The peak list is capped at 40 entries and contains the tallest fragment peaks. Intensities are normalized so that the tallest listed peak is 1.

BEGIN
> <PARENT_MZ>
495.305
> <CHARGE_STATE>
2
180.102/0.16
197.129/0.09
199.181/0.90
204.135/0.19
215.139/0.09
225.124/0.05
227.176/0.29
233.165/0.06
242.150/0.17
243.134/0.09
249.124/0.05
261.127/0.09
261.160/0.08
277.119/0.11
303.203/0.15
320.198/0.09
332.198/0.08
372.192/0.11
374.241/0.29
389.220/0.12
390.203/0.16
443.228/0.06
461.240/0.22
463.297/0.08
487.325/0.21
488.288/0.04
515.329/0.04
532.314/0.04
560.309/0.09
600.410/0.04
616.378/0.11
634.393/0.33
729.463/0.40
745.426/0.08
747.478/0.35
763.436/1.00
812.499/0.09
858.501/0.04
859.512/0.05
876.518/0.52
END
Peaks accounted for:
- y(7), 763.436
- a(2), 199.181
- y(8), 876.518
- y(6), 634.393
- b(2), 227.176
- y(4), 374.241
- int EFIA, 461.240
- y(5), 487.325
- y(2), 204.135
- int LEF, 390.203
- y(3), 303.203
- b(5), 616.378
- int EF, 277.119
- int LEF-H2O, 372.192
- int LE-CO, 215.139
- int LE, 243.134
- y(7)-H2O, 745.426
- int FI, 261.160
- int FIA, 332.198
- int FI-CO, 233.165
- int EF-CO, 249.124
- int LE-H2O, 225.124
Best candidate: ILEFIAVGK, 99%
PTMs: none
Formula: C48H80N10O12
Monoisotopic mass: 988.5957 Da
Explained intensity: 72%
Bonds covered: 7 of 8
Residues whose order the peaks leave open: G8-K9

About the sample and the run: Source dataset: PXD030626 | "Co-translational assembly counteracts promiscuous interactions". Sample from Saccharomyces cerevisiae. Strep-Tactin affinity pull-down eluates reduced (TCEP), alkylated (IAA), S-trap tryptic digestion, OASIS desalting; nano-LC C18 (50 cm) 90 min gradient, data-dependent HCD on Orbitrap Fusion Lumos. Sample details: material: affinity pull-down eluate. Digestion protease: trypsin. Tandem mass spectra were obtained on Orbitrap Fusion Lumos. Fragment m/z values are singly charged equivalents where a charge could be assigned, and as recorded otherwise.